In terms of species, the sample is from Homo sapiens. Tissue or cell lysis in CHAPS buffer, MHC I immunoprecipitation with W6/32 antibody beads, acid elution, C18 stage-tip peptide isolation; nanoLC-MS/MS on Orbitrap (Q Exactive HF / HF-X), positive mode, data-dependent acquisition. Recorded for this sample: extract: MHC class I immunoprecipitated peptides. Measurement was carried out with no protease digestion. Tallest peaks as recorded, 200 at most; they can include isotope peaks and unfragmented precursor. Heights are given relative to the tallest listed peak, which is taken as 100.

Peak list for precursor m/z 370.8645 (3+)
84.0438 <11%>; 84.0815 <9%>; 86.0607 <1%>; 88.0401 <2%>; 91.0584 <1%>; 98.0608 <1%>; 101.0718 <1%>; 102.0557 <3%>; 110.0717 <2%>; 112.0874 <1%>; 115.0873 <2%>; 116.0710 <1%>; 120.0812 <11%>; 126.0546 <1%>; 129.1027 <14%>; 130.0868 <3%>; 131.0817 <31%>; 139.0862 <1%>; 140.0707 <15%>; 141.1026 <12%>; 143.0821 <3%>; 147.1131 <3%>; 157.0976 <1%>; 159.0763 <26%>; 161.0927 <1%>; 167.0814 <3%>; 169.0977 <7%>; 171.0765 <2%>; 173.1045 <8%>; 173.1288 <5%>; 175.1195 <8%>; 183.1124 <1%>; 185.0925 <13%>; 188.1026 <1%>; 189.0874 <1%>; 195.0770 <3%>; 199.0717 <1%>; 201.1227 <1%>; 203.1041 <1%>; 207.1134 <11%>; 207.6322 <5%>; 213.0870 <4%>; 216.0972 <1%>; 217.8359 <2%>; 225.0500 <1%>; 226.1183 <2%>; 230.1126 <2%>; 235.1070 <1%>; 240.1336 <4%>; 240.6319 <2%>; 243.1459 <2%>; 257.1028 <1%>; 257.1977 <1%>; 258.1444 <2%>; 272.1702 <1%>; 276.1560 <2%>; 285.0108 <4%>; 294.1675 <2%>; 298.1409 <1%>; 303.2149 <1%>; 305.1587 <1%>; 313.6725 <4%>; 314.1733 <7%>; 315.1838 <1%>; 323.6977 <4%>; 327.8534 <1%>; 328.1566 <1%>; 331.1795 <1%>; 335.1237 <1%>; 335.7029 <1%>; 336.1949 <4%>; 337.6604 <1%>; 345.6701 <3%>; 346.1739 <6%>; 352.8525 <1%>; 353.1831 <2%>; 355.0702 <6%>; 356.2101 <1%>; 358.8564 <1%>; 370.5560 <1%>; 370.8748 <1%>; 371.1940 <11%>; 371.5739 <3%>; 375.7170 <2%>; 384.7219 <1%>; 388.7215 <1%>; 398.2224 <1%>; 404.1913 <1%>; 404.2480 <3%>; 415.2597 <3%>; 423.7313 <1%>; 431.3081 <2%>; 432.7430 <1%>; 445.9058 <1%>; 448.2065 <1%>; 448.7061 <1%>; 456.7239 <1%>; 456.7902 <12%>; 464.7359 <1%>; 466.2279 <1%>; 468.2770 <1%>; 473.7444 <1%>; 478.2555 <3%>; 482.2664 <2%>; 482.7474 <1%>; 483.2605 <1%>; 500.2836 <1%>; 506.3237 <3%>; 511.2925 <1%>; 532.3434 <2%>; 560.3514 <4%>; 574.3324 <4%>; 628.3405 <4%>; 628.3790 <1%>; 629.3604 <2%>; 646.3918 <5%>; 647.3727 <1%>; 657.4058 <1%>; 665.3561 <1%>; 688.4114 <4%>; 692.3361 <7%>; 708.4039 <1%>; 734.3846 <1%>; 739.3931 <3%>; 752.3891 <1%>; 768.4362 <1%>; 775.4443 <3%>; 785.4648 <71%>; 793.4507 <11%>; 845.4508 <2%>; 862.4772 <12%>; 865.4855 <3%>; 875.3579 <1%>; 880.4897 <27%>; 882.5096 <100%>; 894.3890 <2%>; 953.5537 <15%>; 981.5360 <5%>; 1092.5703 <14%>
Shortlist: {"ETSFNKKEK": "confident, 99%"}
Monoisotopic mass: 1109.5717 Da; Share of listed intensity explained: 22%; Organism: Homo sapiens
Matched peaks:
  147.1131 y1 +K
  276.1560 y2 +E
  404.2480 y3 +K
  532.3434 y4 +K
  646.3918 y5 +N
  323.6977 y5^2
  793.4507 y6 +F
  880.4897 y7 +S
  294.1675 y7^3
  981.5360 y8 +T
  482.7474 b8^2
  129.1027 y1-H2O
  130.0868 y1-NH3
  258.1444 y2-H2O
  628.3790 y5-H2O
  629.3604 y5-NH3
  315.1838 y5-NH3^2
  775.4443 y6-H2O
  388.7215 y6-NH3^2
  862.4772 y7-H2O
  482.2664 y8-H2O^2
  213.0870 b2-H2O
  102.0557 a1
  203.1041 a2
  84.0438 imm. E-H2O
  84.0815 imm. K-NH3
  120.0812 imm. F
Probably mixed in: SAAPPQEKKR, charge 3, m/z 371.21; its peaks: b2 159.0763, y1 175.1195, b3 230.1126, y2 303.2149, y3 431.3081, y4 560.3514, y5 688.4114, y6 785.4648, y7 882.5096, y8 953.5537